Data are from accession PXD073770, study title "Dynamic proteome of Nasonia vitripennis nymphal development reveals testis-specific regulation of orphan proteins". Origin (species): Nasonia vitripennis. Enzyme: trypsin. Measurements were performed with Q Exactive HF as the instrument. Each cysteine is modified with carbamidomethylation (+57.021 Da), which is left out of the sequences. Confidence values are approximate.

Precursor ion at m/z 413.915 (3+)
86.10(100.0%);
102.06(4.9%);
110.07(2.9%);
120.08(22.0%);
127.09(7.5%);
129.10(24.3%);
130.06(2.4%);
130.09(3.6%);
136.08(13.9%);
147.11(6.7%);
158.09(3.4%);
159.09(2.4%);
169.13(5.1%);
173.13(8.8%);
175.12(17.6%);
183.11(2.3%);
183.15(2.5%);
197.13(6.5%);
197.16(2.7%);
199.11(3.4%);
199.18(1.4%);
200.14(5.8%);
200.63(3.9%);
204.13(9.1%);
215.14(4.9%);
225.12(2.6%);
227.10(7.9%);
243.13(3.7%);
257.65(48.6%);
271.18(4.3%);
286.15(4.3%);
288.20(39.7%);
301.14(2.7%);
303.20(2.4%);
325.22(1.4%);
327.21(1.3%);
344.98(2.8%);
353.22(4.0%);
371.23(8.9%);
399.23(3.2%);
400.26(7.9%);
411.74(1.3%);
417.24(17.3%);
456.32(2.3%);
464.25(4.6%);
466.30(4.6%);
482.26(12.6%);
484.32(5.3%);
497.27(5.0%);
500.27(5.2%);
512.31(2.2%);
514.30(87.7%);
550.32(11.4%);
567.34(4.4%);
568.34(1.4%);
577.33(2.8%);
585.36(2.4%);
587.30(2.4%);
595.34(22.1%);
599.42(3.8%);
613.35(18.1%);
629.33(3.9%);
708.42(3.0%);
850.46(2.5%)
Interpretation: ELKELLPEIR [0.99]
Molecular formula: C56H98N14O17 | Cleavages seen: 8 of 9 | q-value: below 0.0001 | Measured neutral mass: 1238.723 Da | Order taken from the database: E1-L2
Assignments: 86.10 (imm L/I), 102.06 (a1), 158.09 (y1-NH3), 175.12 (y1), 199.11 (internal-PE-CO), 215.14 (a2), 225.12 (b2-H2O), 227.10 (internal-PE), 243.13 (b2), 257.65 (y4^2), 271.18 (y2-NH3), 288.20 (y2), 353.22 (b3-H2O), 371.23 (b3), 399.23 (y3-H2O), 417.24 (y3), 482.26 (b4-H2O), 484.32 (internal-LKEL), 497.27 (y4-NH3), 500.27 (b4), 514.30 (y4), 585.36 (a5), 595.34 (b5-H2O), 613.35 (b5)